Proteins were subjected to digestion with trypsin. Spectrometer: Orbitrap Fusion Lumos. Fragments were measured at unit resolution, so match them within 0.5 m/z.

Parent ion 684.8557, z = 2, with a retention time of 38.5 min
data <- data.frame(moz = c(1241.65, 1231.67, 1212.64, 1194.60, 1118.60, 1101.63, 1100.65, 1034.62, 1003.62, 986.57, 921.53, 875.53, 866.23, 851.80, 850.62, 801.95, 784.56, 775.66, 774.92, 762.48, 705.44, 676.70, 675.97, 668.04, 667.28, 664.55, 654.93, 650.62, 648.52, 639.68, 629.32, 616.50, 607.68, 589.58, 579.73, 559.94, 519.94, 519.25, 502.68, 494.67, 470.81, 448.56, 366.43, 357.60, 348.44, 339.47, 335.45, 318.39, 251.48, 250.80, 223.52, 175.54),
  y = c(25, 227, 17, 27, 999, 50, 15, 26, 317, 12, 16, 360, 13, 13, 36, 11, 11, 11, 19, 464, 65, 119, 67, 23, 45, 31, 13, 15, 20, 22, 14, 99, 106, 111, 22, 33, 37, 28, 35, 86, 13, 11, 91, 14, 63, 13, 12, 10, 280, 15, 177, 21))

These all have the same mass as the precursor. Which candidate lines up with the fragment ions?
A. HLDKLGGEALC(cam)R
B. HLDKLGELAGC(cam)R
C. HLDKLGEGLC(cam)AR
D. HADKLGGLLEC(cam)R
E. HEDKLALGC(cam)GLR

HLDKLGGEALC(cam)R, option A.

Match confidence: almost certain, 99%
Assignments:
223.52,a2
251.48,b2
348.44,b3-H2O
366.43,b3
494.67,b4
502.68,y9++
519.25,y4
559.94,y10++
589.58,b5-H2O
607.68,b5 or y11-H2O++
616.50,y11++
648.52,y5
664.55,b6
675.97,precursor-H2O++
705.44,y6
762.48,y7
850.62,b8
851.80,b8 13C
875.53,y8
1003.62,y9
1034.62,b10
1101.63,y10-NH3
1118.60,y10
1194.60,b11
1231.67,y11